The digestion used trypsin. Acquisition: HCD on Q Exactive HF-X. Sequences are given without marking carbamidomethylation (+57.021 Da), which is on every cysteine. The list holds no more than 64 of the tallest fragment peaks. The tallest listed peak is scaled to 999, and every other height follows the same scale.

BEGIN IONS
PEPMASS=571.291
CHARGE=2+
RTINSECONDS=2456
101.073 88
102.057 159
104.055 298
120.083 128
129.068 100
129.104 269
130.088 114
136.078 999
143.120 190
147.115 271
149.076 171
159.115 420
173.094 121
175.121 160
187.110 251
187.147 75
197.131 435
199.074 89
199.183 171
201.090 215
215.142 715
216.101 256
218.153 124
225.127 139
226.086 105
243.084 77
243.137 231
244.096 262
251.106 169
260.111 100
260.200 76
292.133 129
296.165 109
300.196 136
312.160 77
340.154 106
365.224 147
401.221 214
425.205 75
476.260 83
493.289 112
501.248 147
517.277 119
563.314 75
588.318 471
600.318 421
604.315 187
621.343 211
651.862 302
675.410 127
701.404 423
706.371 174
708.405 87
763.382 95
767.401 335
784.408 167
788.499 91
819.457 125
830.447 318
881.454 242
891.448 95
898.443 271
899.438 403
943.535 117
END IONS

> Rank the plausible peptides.
EIDYQQFAK
Estimated probability: 0.90

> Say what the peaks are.
m/z 147.115: y1
m/z 218.153: y2
m/z 365.224: y3
m/z 621.343: y5
m/z 784.408: y6
m/z 899.438: y7
m/z 243.137: b2
m/z 129.104: y1-H2O
m/z 130.088: y1-NH3
m/z 476.260: y4-NH3
m/z 604.315: y5-NH3
m/z 225.127: b2-H2O
m/z 340.154: b3-H2O
m/z 102.057: a1
m/z 215.142: a2
m/z 101.073: imm Q
m/z 120.083: imm F
m/z 136.078: imm Y
Likely co-fragmented peptide: RASEGVYQITLDTEK (3+, m/z 570.64): b5 501.248, b6 600.318, y6 706.371, b7 763.382, y7 819.457, b8 891.448